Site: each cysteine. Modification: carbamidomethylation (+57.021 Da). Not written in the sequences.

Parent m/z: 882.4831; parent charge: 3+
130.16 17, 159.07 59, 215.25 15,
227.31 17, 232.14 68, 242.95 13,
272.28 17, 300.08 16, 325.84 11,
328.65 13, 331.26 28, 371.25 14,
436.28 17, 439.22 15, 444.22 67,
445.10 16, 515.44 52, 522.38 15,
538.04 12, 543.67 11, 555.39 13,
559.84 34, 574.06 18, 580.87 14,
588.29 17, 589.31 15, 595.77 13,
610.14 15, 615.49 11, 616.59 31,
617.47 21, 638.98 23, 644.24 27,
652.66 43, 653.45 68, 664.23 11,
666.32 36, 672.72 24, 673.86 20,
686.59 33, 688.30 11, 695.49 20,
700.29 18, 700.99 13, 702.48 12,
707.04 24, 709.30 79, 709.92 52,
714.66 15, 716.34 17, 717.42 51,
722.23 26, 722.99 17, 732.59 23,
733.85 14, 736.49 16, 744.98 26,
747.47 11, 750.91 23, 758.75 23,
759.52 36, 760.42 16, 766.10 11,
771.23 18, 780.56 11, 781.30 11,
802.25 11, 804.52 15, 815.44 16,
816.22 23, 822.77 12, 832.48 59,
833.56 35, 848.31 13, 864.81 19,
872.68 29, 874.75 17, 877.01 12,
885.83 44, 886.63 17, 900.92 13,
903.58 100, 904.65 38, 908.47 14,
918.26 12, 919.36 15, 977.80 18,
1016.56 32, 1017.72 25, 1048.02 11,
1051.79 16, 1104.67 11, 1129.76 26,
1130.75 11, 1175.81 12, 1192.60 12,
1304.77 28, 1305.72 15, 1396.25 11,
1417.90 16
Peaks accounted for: W immonium = 159.07 | y2 = 232.14 | a2 = 272.28 | b2 = 300.08 | y3 = 331.26 | b3 = 371.25 | y4 = 444.22 | y4 isotope = 445.10 | y5 = 515.44 | y6 = 616.59 | b12++ = 652.66 | b13++ = 709.30 | y7 = 717.42 | b15++ or y8-NH3 = 815.44 | y8 = 832.48 | y8 isotope = 833.56 | y9 = 903.58 | y9 isotope = 904.65 | y10 = 1016.56 | y10 isotope = 1017.72 | b10 = 1104.67 | y11 = 1129.76 | y11 isotope = 1130.75 | b11 = 1175.81 | b12 = 1304.77 | b12 isotope = 1305.72 | b13 = 1417.90
Candidate peptides: {"WIAADHPELAAELVLLADTTALVGR": "confident, 99%"}
Molecular formula: C120H193N31O36 | Monoisotopic mass: 2644.4225 Da | Mass error: +1.9 ppm | Bond coverage: 16 of 24 | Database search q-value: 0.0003

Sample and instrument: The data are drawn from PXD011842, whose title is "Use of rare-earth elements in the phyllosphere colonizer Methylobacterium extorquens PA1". The material is from Methylorubrum extorquens PA1. Recorded for this sample: strain: PA1; material: bacterial cells. Protease for the digest: trypsin. Acquisition details: instrument Orbitrap Fusion, fragmentation HCD. Fragment m/z values are accurate only to about 0.5.